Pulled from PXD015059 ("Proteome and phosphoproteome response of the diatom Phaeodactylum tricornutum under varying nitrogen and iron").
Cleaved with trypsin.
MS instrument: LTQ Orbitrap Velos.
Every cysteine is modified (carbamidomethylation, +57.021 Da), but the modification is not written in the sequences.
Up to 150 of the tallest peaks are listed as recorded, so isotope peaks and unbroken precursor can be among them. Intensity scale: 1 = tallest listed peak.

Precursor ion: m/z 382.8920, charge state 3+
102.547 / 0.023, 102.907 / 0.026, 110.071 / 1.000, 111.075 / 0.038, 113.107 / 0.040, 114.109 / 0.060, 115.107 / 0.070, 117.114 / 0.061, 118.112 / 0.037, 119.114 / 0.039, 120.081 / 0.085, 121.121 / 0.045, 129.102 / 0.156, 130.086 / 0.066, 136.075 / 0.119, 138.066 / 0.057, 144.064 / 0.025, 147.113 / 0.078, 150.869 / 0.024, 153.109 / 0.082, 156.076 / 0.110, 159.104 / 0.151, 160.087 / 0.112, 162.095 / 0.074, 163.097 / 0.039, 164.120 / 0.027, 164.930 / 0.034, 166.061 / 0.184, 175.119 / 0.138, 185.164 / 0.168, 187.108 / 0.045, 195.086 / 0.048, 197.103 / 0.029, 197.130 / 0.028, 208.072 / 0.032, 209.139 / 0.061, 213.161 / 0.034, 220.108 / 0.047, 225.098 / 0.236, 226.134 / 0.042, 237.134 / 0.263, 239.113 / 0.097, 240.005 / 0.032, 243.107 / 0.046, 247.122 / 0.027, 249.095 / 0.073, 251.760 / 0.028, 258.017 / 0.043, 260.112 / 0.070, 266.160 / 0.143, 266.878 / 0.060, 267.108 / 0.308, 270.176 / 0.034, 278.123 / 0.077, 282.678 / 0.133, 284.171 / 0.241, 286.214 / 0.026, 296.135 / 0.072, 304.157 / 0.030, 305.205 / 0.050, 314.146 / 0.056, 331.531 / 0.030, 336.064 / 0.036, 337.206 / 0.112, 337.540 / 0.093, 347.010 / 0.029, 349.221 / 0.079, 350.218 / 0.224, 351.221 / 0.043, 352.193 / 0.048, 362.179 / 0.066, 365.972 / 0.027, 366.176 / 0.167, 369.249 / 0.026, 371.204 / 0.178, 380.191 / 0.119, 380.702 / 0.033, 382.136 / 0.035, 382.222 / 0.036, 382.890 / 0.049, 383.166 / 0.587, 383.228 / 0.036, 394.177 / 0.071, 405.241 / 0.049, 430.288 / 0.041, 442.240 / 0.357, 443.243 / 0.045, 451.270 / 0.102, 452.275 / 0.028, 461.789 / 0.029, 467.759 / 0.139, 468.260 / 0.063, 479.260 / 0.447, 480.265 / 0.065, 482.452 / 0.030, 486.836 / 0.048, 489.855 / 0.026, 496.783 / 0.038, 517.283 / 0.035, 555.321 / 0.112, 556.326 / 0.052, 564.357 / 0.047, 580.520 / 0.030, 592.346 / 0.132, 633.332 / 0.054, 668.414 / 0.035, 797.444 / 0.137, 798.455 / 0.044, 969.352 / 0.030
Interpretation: IVHEILASHK (99%)
Formula: C52H87N15O14
Monoisotopic mass: 1145.6557 Da
Backbone bonds with an ion: 9 of 9
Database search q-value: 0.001
Neutral mass: 1145.654 Da
Assignments:
Imm-H	110.07
Imm-H iso1	111.08
y1-H2O	129.10
y1-NH3	130.09
y1	147.11
a2	185.16
b2	213.16
y2-H2O	266.16
ASH-H2O internal	278.12
y2	284.17
ASH internal	296.14
b3	350.22
b3 iso1	351.22
HEI-H2O internal	362.18
VHE internal	366.18
y3	371.20
HEI internal	380.19
prec(3+)	382.89
prec(3+) iso1	383.23
y4	442.24
y4 iso1	443.24
y8(2+)	467.76
y8(2+) iso1	468.26
b4	479.26
b4 iso1	480.27
y9(2+)	517.28
y5	555.32
y5 iso1	556.33
b5	592.35
y6	668.41
y7	797.44